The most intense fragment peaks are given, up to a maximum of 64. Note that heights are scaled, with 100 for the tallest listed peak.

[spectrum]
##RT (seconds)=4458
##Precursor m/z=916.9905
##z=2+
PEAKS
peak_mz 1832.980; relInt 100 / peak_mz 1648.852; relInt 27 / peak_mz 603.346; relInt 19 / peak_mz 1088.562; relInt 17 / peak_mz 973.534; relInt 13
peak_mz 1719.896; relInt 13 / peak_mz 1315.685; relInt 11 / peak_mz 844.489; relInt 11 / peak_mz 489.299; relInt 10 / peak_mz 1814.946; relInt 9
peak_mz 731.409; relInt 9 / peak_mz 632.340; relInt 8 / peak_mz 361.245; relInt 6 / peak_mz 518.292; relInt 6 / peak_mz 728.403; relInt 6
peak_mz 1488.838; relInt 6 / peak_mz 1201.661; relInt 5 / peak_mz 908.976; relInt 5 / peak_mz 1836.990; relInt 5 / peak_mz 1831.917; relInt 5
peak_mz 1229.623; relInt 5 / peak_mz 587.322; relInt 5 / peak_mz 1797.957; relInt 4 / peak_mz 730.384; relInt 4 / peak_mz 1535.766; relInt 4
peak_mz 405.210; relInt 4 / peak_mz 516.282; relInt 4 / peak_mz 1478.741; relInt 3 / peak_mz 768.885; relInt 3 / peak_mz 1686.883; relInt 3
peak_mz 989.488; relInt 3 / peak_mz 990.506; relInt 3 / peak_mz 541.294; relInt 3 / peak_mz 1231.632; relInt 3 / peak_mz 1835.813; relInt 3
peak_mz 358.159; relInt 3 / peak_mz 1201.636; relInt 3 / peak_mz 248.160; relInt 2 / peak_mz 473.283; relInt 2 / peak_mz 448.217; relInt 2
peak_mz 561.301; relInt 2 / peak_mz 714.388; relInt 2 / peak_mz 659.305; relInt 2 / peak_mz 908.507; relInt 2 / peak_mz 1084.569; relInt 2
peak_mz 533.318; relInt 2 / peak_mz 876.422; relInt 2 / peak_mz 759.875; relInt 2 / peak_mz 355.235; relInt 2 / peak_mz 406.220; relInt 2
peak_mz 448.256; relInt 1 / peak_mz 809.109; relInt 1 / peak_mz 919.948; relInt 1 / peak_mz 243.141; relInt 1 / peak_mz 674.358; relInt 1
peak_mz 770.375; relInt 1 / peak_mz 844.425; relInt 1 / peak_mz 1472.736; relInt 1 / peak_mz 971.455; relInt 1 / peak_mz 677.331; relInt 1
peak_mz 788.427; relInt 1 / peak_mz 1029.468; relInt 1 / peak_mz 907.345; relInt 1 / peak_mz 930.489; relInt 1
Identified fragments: 248.160 = y2 +TK, 361.245 = y3 +I, 489.299 = y4 +Q, 603.346 = y5 +N, 731.409 = y6 +Q, 844.489 = y7 +L, 973.534 = y8 +E, 1088.562 = y9 +D, 1201.636 = y10 +L, 1315.685 = y11 +N, 1478.741 = y12 +Y, 1535.766 = y13 +G, 1648.852 = y14 +L, 1719.896 = y15 +A, 355.235 = b4, 518.292 = b5 +Y, 632.340 = b6 +N, 989.488 = b9 +LDE, 1472.736 = b13, 1686.883 = b15 +IT, 714.388 = y6-NH3, 759.875 = y13-NH3++, 728.403 = b7-NH3, 1084.569 = b10-H2O, 1832.980 = parent, 358.159 = int LDE, 448.217 = int LGYN
ID: LALGYNLDELQNQITK
Posterior probability: 99%
Elemental formula: C81H133N21O27
Calculated monoisotopic mass: 1831.9680 Da
Precursor error: -0.8 ppm
Bonds covered: 15 of 15
Precursor neutral mass: 1831.966 Da

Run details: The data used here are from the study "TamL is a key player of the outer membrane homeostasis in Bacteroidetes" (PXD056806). Sample source (organism): Flavobacterium johnsoniae. Recorded for this sample: medium: CYE medium. Cleaved with trypsin. Instrument used: timsTOF Pro.